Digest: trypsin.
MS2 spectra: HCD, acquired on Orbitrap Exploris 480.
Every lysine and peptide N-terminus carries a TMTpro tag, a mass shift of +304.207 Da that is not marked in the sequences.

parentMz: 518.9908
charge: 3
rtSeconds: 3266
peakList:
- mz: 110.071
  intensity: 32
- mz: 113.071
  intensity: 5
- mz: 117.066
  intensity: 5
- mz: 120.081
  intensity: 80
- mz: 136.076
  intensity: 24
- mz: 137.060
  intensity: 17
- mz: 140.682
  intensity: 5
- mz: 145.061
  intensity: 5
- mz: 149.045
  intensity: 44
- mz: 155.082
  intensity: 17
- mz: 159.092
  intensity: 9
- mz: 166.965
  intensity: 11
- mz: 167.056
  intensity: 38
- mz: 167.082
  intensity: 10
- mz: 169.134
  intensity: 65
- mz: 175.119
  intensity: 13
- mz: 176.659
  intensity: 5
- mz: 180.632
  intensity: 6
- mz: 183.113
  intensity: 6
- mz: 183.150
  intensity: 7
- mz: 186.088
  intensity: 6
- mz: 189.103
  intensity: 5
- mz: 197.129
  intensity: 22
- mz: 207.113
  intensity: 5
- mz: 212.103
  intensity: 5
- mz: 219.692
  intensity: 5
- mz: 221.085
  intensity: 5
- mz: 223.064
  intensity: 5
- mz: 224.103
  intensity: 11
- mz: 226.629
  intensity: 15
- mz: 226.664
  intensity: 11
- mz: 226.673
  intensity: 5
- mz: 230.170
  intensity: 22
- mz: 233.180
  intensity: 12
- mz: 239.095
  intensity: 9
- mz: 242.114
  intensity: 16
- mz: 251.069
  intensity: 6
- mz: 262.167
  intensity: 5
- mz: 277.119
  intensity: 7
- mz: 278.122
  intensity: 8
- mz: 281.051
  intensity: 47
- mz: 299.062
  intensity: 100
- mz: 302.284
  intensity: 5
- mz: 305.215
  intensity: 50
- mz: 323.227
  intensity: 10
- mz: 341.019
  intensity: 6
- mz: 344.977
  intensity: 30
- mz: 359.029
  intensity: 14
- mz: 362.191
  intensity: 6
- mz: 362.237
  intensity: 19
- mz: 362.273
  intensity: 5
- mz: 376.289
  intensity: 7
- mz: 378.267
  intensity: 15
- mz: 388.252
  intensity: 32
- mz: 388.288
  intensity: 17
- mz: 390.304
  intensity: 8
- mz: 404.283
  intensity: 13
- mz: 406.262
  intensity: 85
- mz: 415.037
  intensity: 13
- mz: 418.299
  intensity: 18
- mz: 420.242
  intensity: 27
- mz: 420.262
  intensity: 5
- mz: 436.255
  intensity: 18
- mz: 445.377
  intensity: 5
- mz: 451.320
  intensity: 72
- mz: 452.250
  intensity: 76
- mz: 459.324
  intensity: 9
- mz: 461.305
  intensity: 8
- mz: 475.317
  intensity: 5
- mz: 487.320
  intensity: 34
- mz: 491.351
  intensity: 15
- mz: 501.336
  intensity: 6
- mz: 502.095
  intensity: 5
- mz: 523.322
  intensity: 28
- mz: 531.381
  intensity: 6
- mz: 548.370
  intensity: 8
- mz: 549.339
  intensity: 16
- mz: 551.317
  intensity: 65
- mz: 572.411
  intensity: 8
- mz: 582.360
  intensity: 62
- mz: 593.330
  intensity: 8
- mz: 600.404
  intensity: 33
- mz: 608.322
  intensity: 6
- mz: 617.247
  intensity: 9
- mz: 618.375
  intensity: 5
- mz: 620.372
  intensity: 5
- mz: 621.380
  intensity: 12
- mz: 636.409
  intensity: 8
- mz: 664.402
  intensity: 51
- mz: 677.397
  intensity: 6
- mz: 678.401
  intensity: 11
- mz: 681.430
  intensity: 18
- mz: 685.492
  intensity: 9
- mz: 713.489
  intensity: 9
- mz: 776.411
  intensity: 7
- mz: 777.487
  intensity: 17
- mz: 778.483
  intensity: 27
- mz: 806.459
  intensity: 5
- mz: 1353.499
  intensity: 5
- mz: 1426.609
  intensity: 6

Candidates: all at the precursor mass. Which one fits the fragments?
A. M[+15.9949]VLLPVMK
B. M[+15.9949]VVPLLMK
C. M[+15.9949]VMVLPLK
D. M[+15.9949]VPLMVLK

The answer is A, M[+15.9949]VLLPVMK. Count the b and y ions that match: 8 for A, 4 for B, 3 for C and 3 for D.

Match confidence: 99%
Assignments:
451.320,y1
582.360,y2
681.430,y3
778.483,y4
452.250,b1
551.317,b2
664.402,b3
777.487,b4
487.320,b2-CH4SO
600.404,b3-CH4SO
713.489,b4-CH4SO
523.322,a2
636.409,a3
305.215,whole tag